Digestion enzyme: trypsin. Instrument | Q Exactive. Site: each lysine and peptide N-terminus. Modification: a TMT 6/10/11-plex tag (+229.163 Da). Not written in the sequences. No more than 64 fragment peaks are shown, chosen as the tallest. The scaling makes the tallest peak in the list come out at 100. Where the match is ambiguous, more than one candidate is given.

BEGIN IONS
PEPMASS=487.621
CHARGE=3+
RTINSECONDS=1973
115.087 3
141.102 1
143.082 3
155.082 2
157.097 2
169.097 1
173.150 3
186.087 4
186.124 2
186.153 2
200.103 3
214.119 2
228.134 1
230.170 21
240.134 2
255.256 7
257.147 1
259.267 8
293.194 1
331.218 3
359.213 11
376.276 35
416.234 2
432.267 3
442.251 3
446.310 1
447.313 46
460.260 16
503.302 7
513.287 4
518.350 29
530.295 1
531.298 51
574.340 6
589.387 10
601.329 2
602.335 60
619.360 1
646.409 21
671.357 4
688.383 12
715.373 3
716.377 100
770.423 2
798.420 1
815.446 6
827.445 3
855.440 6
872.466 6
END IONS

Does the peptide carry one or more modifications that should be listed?
No modification to report.

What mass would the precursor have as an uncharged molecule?
Subtract 1.00728 from the m/z and multiply the result by 3: 1459.841 Da.

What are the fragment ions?
716.377,b(5)
602.335,b(4)
531.298,b(3)
447.313,y(2)
376.276,y(1)
518.350,y(3)
646.409,y(5)
230.170,tag ion
460.260,b(2)
688.383,a(5)
359.213,b(1)
589.387,y(4)
503.302,a(3)
855.440,b(7)-NH3
872.466,b(7)
574.340,a(4)
815.446,b(6)
186.087,int(AN)
513.287,b(3)-H2O
143.082,int(AA)
331.218,a(1)
115.087,int(AA-CO)
432.267,a(2)
200.103,int(GAA)
442.251,b(2)-H2O
186.124,int(NV-CO)
157.097,int(VG)
214.119,int(NV)
798.420,b(6)-NH3
228.134,int(VGA)

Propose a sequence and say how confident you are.
ETAANVGAAAK
How sure: 99%

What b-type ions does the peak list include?
b1, b2, b3, b4, b5, b6 and b7.

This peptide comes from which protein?
Seed albumin protein of a late embryogenesis abundant group 1 (SCA, A0A8J9XFJ8), residues 7 to 17 (not unique: other genes encoding it, 1).